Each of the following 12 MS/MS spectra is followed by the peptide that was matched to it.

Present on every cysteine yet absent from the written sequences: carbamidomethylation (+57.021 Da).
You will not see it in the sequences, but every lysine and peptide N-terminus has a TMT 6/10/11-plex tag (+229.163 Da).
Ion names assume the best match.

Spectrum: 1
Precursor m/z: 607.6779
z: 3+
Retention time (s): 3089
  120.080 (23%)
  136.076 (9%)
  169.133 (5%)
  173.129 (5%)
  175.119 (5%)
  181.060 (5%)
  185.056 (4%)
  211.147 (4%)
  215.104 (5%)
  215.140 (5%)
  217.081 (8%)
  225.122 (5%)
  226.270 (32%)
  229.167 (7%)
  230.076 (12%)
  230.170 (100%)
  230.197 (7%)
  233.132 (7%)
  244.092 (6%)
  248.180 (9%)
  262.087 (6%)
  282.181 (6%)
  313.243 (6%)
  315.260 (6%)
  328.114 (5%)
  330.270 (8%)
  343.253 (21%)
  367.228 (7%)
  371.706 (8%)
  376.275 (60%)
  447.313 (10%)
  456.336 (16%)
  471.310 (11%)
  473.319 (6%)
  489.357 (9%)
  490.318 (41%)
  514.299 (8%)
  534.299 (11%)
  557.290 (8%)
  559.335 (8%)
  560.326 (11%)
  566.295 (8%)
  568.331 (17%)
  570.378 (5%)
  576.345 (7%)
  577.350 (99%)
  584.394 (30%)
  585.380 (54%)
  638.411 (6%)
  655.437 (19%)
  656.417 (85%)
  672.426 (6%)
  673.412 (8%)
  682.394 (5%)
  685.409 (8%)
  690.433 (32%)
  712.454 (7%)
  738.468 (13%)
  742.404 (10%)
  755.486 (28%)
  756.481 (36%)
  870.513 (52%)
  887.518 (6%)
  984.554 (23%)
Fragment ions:
* 376.28 = y1 +K
* 490.32 = y2 +N
* 577.35 = y3 +S
* 690.43 = y4 +L
* 343.25 = b1 +L
* 456.34 = b2 +I
* 585.38 = b3 +E
* 656.42 = b4 +A
* 755.49 = b5 +V
* 870.51 = b6 +D
* 984.55 = b7 +N
* 559.34 = y3-H2O
* 560.33 = y3-NH3
* 672.43 = y4-H2O
* 673.41 = y4-NH3
* 887.52 = y6-CH4SO
* 638.41 = b4-H2O
* 315.26 = a1
* 215.10 = internal VD
* 230.08 = internal DN
* 262.09 = internal NM[Oxidation]
* 230.17 = tag ion
Candidate peptides:
1. LIEAVDNM[Oxidation]LSNK (confidence 99%)
Formula: C73[13C]8H139N17[15N]2O25S; From protein: EH domain-containing protein 4 (EHD4, Q9H223); Location: 381-392

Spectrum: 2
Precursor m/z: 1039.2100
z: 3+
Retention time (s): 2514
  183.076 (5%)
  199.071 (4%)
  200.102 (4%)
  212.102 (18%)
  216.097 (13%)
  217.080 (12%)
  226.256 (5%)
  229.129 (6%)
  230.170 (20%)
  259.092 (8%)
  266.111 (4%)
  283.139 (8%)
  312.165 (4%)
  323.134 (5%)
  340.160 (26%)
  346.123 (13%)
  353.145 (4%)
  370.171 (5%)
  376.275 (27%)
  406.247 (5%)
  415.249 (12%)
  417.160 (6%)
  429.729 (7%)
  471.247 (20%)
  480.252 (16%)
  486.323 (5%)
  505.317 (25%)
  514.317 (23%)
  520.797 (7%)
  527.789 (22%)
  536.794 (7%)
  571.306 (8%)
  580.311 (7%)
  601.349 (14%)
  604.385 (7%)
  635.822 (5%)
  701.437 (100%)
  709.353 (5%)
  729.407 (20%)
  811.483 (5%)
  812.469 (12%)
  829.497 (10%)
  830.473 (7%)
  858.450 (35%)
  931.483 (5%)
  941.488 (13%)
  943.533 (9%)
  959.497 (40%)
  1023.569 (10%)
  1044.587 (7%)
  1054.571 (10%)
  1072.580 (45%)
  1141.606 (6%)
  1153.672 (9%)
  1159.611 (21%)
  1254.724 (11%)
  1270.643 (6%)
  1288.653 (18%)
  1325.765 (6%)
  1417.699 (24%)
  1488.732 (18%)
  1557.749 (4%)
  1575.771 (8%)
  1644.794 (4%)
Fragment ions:
* 376.28 = y1 +K
* 505.32 = y2 +E
* 604.39 = y3 +V
* 701.44 = y4 +P
* 829.50 = y5 +Q
* 943.53 = y6 +N
* 520.80 = y7(2+) +P
* 1153.67 = y8 +L
* 1254.72 = y9 +T
* 1325.77 = y10 +A
* 415.25 = b2 +GQ
* 514.32 = b3 +V
* 601.35 = b4 +S
* 729.41 = b5 +Q
* 858.45 = b6 +E
* 959.50 = b7 +T
* 1072.58 = b8 +L
* 1159.61 = b9 +S
* 1288.65 = b10 +E
* 1417.70 = b11 +E
* 1488.73 = b12 +A
* 1575.77 = b13 +S
* 811.48 = y5-H2O
* 812.47 = y5-NH3
* 406.25 = y5-H2O(2+)
* 1023.57 = y7-NH3
* 941.49 = b7-H2O
* 1054.57 = b8-H2O
* 1141.61 = b9-H2O
* 1270.64 = b10-H2O
* 1557.75 = b13-H2O
* 1644.79 = b14-H2O
* 486.32 = a3
* 1044.59 = a8
* 199.07 = internal SE-H2O
* 200.10 = internal QA
* 212.10 = internal PN
* 216.10 = internal SQ
* 217.08 = internal SE
* 259.09 = internal EE
* 340.16 = internal PNQ
* 346.12 = internal SEE
* 417.16 = internal SEEA
* 230.17 = tag ion
Candidate peptides:
1. GQVSQETLSEEASSQATLPNQPVEK (confidence 99%)
Formula: C126[13C]8H221N33[15N]2O49; From protein: Fanconi anemia group I protein (FANCI, Q9NVI1); Location: 1108-1132

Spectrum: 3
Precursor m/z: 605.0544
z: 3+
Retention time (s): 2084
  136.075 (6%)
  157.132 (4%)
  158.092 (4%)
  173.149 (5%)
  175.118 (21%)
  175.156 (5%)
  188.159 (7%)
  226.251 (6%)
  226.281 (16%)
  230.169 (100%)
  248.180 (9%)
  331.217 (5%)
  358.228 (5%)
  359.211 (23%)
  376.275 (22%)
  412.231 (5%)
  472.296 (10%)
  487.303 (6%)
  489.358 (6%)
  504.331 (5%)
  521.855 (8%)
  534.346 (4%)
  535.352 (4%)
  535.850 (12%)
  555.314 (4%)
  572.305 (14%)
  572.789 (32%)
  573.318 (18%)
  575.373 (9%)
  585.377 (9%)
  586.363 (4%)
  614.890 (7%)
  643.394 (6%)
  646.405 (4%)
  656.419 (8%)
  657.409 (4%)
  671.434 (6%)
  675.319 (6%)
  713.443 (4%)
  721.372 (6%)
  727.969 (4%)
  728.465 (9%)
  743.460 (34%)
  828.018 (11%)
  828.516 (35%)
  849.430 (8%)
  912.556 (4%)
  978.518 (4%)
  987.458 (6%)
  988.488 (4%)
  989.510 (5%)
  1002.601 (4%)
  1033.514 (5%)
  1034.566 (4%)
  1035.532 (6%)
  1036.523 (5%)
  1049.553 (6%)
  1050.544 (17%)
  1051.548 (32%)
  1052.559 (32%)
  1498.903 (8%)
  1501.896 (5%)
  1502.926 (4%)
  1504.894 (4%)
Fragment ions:
* 376.28 = y1 +K
* 504.33 = y2 +Q
* 575.37 = y3 +A
* 646.41 = y4 +A
* 743.46 = y5 +P
* 614.89 = y8(2+) +AGK
* 671.43 = y9(2+) +L
* 727.97 = y10(2+) +I
* 359.21 = b1 +E
* 472.30 = b2 +I
* 585.38 = b3 +L
* 656.42 = b4 +A
* 713.44 = b5 +G
* 535.85 = b6(2+) +K
* 487.30 = y2-NH3
* 331.22 = a1
* 230.17 = tag ion
Candidate peptides:
1. EILAGKPAAQK (confidence 99%)
Formula: C74[13C]12H148N17[15N]3O21; From protein: Syntaxin-10 (STX10, O60499); Location: 121-131

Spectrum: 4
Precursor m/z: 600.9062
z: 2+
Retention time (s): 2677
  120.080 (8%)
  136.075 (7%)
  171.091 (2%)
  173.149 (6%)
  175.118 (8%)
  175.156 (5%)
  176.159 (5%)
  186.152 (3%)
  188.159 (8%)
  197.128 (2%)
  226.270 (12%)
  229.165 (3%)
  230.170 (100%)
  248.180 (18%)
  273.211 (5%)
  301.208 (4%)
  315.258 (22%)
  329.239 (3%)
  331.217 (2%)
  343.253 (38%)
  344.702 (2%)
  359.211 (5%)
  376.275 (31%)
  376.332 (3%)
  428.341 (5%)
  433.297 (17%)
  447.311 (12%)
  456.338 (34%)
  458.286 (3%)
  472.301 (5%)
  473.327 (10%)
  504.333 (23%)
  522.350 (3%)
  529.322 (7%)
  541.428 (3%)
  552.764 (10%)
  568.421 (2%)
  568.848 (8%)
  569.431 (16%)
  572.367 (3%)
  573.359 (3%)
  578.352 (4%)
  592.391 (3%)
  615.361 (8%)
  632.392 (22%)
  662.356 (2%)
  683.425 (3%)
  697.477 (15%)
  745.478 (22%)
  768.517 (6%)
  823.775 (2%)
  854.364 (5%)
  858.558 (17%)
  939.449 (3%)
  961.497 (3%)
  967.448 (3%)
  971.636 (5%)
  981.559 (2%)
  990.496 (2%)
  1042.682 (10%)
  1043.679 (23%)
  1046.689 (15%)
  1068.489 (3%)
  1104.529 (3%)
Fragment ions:
* 376.28 = y1 +K
* 433.30 = y2 +G
* 504.33 = y3 +A
* 632.39 = y4 +Q
* 745.48 = y5 +L
* 858.56 = y6 +L
* 343.25 = b1 +L
* 456.34 = b2 +L
* 697.48 = b4 +LQ
* 768.52 = b5 +A
* 615.36 = y4-NH3
* 315.26 = a1
* 428.34 = a2
* 541.43 = a3
* 592.39 = precursor-NH3(2+)
* 230.17 = tag ion
Candidate peptides:
1. LLLQAGK (confidence 99%)
Formula: C50[13C]8H103N11[15N]2O13; From protein: rRNA methyltransferase 1, mitochondrial (MRM1, Q6IN84); Location: 72-78

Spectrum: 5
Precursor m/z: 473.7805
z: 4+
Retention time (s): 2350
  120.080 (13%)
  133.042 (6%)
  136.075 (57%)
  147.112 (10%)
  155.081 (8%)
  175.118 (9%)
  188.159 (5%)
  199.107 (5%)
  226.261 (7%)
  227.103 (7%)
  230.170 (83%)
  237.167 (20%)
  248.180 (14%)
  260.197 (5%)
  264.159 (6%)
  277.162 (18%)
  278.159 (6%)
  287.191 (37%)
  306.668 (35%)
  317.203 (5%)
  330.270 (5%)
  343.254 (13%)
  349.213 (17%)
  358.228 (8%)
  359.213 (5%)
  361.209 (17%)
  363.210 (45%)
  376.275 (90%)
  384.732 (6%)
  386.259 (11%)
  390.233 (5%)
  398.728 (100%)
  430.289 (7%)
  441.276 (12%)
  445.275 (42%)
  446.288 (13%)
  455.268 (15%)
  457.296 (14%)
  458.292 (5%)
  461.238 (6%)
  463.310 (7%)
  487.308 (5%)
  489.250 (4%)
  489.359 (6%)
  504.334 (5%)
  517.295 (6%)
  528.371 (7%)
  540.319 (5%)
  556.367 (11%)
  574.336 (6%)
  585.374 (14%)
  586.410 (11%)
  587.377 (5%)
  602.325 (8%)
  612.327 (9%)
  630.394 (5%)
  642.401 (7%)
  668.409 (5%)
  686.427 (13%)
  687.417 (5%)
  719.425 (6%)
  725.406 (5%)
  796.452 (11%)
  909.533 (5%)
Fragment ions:
* 376.28 = y1 +K
* 237.17 = y2(2+) +P
* 587.38 = y3 +N
* 317.20 = b1 +S
* 278.16 = b3(2+) +TH
* 612.33 = b4 +G
* 306.67 = b4(2+)
* 725.41 = b5 +L
* 363.21 = b5(2+)
* 796.45 = b6 +A
* 398.73 = b6(2+)
* 909.53 = b7 +I
* 455.27 = b7(2+)
* 540.32 = b9(2+) +LG
* 230.17 = tag ion
Candidate peptides:
1. STHGLAILGPENPK (confidence 99%)
Formula: C79[13C]8H144N20[15N]2O24; From protein: Presequence protease, mitochondrial (PITRM1, Q5JRX3); Location: 1014-1027

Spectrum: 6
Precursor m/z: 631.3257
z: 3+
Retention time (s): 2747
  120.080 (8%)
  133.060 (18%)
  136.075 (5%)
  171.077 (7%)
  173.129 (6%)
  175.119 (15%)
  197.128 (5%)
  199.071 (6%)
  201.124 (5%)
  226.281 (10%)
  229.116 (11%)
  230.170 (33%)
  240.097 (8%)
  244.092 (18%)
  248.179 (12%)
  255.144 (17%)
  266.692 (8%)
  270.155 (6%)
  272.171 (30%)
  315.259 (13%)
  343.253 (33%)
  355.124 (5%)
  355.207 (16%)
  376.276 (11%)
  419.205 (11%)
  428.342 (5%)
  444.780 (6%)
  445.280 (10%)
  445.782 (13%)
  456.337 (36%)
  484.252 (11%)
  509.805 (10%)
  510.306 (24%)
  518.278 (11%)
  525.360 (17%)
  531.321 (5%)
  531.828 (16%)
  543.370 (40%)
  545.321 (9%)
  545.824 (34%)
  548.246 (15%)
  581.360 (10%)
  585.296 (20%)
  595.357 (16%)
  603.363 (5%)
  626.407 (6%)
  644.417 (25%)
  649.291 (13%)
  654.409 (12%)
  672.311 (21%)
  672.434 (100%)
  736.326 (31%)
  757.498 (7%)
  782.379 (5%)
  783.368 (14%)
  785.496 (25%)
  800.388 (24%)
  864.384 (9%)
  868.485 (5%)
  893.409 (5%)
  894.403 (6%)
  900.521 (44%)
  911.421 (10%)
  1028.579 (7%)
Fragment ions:
* 175.12 = y1 +R
* 272.17 = y2 +P
* 419.21 = y3 +M[Oxidation]
* 548.25 = y4 +E
* 649.29 = y5 +T
* 736.33 = y6 +S
* 864.38 = y7 +Q
* 343.25 = b1 +L
* 456.34 = b2 +L
* 543.37 = b3 +S
* 785.50 = b5 +EL
* 900.52 = b6 +D
* 1028.58 = b7 +Q
* 255.14 = y2-NH3
* 355.21 = y3-CH4SO
* 484.25 = y4-CH4SO
* 585.30 = y5-CH4SO
* 800.39 = y7-CH4SO
* 525.36 = b3-H2O
* 315.26 = a1
* 428.34 = a2
* 757.50 = a5
* 230.17 = tag ion
Candidate peptides:
1. LLSELDQQSTEM[Oxidation]PR (confidence 99%)
Formula: C76[13C]4H135N20[15N]O29S; From protein: Double-stranded RNA-binding protein Staufen homolog 1 (STAU1, O95793); Location: 552-565

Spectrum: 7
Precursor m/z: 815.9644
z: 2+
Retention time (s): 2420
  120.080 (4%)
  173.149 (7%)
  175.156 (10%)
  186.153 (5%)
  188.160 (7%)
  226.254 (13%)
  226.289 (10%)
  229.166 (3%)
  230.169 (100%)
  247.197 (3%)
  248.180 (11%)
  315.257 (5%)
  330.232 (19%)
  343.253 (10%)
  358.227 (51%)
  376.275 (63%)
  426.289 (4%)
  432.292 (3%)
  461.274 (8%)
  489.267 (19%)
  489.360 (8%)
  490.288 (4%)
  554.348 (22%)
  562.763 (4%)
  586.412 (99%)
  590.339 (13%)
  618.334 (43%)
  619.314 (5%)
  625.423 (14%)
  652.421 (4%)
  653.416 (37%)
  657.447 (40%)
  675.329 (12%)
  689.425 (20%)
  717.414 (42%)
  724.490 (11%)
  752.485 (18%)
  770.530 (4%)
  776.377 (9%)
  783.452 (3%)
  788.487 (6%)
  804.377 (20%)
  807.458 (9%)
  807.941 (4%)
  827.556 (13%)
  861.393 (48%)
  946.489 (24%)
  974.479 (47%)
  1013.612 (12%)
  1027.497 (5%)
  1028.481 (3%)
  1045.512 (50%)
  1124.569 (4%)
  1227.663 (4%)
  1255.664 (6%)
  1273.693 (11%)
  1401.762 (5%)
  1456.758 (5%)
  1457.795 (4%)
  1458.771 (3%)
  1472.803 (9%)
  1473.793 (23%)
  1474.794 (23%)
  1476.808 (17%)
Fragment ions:
* 376.28 = y1 +K
* 489.36 = y2 +I
* 586.41 = y3 +P
* 657.45 = y4 +A
* 770.53 = y5 +I
* 827.56 = y6 +G
* 1013.61 = y8 +GE
* 1273.69 = y10 +ME
* 358.23 = b1 +Q
* 489.27 = b2 +M
* 675.33 = b4 +EG
* 804.38 = b5 +E
* 861.39 = b6 +G
* 974.48 = b7 +I
* 1045.51 = b8 +A
* 1255.66 = b10 +PI
* 1027.50 = b8-H2O
* 1028.48 = b8-NH3
* 1124.57 = b9-H2O
* 330.23 = a1
* 461.27 = a2
* 776.38 = a5
* 946.49 = a7
* 1227.66 = a10
* 807.46 = precursor-NH3(2+)
* 230.17 = tag ion
Candidate peptides:
1. QMEGEGIAPIK (confidence 99%)
Formula: C66[13C]8H125N15[15N]2O21S; From protein: Golgin subfamily B member 1 (GOLGB1, Q14789); Location: 600-610

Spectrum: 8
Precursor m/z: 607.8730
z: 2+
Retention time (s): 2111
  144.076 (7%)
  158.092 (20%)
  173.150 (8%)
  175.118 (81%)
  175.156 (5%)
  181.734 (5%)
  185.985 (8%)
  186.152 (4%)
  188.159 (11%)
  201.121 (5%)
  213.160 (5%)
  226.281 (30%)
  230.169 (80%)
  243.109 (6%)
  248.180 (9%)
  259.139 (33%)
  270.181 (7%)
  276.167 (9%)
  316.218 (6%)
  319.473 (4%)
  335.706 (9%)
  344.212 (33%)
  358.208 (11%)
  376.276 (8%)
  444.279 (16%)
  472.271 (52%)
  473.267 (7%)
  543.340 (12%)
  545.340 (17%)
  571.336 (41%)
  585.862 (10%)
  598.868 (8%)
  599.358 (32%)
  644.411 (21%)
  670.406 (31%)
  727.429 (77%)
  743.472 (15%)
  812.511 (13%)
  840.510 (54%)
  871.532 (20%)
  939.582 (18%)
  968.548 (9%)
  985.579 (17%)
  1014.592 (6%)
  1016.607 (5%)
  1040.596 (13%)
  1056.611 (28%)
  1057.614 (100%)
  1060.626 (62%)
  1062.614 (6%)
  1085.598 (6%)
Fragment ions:
* 175.12 = y1 +R
* 276.17 = y2 +T
* 545.34 = y5 +GLV
* 644.41 = y6 +V
* 743.47 = y7 +V
* 871.53 = y8 +Q
* 344.21 = b1 +N
* 472.27 = b2 +Q
* 571.34 = b3 +V
* 670.41 = b4 +V
* 727.43 = b5 +G
* 840.51 = b6 +L
* 939.58 = b7 +V
* 158.09 = y1-NH3
* 259.14 = y2-NH3
* 358.21 = y3-NH3
* 316.22 = a1
* 444.28 = a2
* 543.34 = a3
* 812.51 = a6
* 598.87 = precursor-H2O(2+)
* 599.36 = precursor-NH3(2+)
* 201.12 = internal VT
* 213.16 = internal LV
* 270.18 = internal VGL
* 230.17 = tag ion
Candidate peptides:
1. NQVVGLVTR (confidence 99%)
Formula: C50[13C]4H96N15[15N]O15; From protein: H(+)/Cl(-) exchange transporter 7 (CLCN7, P51798); Location: 776-784

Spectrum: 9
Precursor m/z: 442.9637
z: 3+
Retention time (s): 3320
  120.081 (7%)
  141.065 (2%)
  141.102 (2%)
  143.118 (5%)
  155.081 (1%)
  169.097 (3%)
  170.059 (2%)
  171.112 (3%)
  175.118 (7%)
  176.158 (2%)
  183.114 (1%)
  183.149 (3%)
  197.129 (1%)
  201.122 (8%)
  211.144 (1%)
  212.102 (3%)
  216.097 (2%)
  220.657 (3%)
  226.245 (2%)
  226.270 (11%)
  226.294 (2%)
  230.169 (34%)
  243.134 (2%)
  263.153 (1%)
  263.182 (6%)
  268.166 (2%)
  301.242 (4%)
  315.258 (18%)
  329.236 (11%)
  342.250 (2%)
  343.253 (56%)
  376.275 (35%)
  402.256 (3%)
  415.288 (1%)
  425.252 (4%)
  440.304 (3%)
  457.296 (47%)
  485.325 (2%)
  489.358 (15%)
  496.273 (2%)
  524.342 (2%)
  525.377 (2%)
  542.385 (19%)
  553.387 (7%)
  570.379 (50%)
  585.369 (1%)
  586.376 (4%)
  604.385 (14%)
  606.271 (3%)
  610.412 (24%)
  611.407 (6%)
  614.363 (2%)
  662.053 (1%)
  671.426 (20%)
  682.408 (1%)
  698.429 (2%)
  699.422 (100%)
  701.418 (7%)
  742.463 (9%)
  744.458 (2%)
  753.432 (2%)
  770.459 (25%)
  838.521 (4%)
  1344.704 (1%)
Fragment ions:
* 376.28 = y1 +K
* 489.36 = y2 +L
* 604.39 = y3 +D
* 343.25 = b1 +I
* 440.30 = b2 +P
* 553.39 = b3 +L
* 610.41 = b4 +G
* 838.52 = b6 +LD
* 586.38 = y3-H2O
* 315.26 = a1
* 268.17 = internal PLG
* 496.27 = internal PLGLD
* 230.17 = tag ion
Candidate peptides:
1. IPLGLDLK (confidence 99%)
Formula: C57[13C]8H113N11[15N]2O15; From protein: SURP and G-patch domain-containing protein 2 (SUGP2, Q8IX01); Location: 298-305

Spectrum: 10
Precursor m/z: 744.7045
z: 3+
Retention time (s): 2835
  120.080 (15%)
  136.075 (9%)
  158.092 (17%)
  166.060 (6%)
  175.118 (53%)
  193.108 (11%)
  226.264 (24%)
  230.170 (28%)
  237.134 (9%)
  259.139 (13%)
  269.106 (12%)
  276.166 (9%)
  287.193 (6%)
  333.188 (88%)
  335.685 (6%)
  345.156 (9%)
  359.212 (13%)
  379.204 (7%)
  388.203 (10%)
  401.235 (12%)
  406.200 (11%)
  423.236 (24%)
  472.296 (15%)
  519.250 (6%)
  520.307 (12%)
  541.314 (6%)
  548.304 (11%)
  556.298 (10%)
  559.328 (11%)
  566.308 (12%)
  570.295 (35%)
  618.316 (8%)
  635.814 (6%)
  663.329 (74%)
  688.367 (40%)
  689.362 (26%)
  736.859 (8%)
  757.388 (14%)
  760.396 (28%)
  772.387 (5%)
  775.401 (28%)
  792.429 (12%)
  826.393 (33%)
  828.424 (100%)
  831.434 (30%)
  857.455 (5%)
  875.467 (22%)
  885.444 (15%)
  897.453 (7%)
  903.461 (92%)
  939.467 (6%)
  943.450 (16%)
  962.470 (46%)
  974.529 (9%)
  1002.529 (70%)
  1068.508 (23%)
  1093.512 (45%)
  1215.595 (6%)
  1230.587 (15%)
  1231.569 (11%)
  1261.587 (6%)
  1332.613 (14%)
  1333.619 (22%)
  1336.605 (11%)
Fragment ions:
* 175.12 = y1 +R
* 276.17 = y2 +T
* 333.19 = y3 +G
* 519.25 = y5 +AD
* 618.32 = y6 +V
* 689.36 = y7 +A
* 760.40 = y8 +A
* 831.43 = y9 +A
* 962.47 = y10 +M
* 1093.51 = y11 +M
* 359.21 = b1 +E
* 472.30 = b2 +L
* 559.33 = b3 +S
* 688.37 = b4 +E
* 775.40 = b5 +S
* 903.46 = b6 +Q
* 1002.53 = b7 +V
* 570.30 = b8(2+) +H
* 635.81 = b9(2+) +M
* 736.86 = b11(2+) +MA
* 158.09 = y1-NH3
* 259.14 = y2-NH3
* 541.31 = b3-H2O
* 757.39 = b5-H2O
* 885.44 = b6-H2O
* 875.47 = a6
* 974.53 = a7
* 237.13 = internal VH
* 269.11 = internal HM
* 345.16 = internal MAAA
* 230.17 = tag ion
Candidate peptides:
1. ELSESQVHMMAAAVADGTR (confidence 99%)
Formula: C89[13C]4H155N26[15N]O32S2; From protein: A-kinase anchor protein 12 (AKAP12, Q02952); Location: 883-901

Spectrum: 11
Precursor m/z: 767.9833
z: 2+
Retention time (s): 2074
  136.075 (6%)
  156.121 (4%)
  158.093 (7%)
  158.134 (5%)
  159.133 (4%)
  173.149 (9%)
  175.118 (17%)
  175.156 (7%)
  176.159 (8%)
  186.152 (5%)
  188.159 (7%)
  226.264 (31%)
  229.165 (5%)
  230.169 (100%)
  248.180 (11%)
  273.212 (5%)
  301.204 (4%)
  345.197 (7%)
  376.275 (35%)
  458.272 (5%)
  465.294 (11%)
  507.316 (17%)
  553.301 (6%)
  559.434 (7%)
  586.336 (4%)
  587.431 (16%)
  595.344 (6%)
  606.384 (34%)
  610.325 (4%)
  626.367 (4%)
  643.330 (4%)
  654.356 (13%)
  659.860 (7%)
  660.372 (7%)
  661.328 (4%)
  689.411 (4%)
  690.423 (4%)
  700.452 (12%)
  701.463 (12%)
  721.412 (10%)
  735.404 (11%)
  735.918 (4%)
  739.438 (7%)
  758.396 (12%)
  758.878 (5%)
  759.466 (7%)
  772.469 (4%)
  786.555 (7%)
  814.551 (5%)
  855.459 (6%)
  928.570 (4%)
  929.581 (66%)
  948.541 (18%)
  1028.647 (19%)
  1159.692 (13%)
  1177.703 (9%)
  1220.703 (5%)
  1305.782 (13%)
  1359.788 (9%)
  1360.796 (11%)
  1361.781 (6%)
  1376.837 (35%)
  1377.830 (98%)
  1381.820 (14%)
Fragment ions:
* 376.28 = y1 +K
* 507.32 = y2 +M
* 606.38 = y3 +V
* 721.41 = y4 +D
* 948.54 = y6 +NL
* 587.43 = b1 +K
* 701.46 = b2 +N
* 814.55 = b3 +L
* 929.58 = b4 +D
* 465.29 = b4(2+)
* 1028.65 = b5 +V
* 1159.69 = b6 +M
* 559.43 = a1
* 786.56 = a3
* 759.47 = precursor-NH3(2+)
* 230.17 = tag ion
Candidate peptides:
1. KNLDVMK (confidence 99%)
Formula: C60[13C]12H126N13[15N]3O17S; From protein: Nucleolar protein 56 (NOP56, O00567); Location: 416-422

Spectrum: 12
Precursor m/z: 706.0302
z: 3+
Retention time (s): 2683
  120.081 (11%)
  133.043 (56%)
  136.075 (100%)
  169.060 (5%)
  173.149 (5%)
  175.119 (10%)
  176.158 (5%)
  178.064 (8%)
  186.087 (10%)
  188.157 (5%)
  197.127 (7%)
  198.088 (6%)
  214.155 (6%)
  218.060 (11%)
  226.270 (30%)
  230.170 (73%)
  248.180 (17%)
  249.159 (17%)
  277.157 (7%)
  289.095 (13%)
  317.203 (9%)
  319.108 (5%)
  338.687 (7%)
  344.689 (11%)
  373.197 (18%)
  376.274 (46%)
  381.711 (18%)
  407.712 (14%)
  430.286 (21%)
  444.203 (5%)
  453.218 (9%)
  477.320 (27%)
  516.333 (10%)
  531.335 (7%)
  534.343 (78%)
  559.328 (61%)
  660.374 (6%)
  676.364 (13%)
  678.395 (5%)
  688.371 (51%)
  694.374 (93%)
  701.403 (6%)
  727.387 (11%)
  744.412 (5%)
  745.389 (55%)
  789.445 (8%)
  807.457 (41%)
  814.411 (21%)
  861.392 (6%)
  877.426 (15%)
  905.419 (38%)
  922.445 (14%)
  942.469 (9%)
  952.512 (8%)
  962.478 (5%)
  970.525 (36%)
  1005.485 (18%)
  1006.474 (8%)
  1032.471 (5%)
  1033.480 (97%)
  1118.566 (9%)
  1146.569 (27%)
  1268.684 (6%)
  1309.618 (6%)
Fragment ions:
* 376.27 = y1 +K
* 477.32 = y2 +T
* 534.34 = y3 +G
* 694.37 = y4 +C
* 807.46 = y5 +L
* 970.53 = y6 +Y
* 317.20 = b1 +S
* 430.29 = b2 +L
* 559.33 = b3 +E
* 688.37 = b4 +E
* 745.39 = b5 +G
* 905.42 = b6 +C
* 1033.48 = b7 +Q
* 1146.57 = b8 +I
* 1309.62 = b9 +Y
* 516.33 = y3-H2O
* 676.36 = y4-H2O
* 338.69 = y4-H2O(2+)
* 789.45 = y5-H2O
* 952.51 = y6-H2O
* 727.39 = b5-H2O
* 531.34 = a3
* 660.37 = a4
* 877.43 = a6
* 1005.49 = a7
* 1118.57 = a8
* 218.06 = internal GC
* 289.10 = internal CQ
* 319.11 = internal CGT
* 133.04 = immonium C(cam)
* 136.08 = immonium Y
* 230.17 = tag ion
Candidate peptides:
1. SLEEGCQIYLCGTK (confidence 99%)
Formula: C85[13C]8H152N20[15N]2O29S2; From protein: Ras-related protein Rab-24 (RAB24, Q969Q5); Location: 108-121

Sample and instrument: Source organism: Homo sapiens. Conditions of this sample: strain: SaOS-2; material: osteosarcoma cells; tmt mix: MST4 overexpression and empty vector control, three replicates each. Cleavage enzyme: trypsin. Acquisition: HCD on Orbitrap Fusion.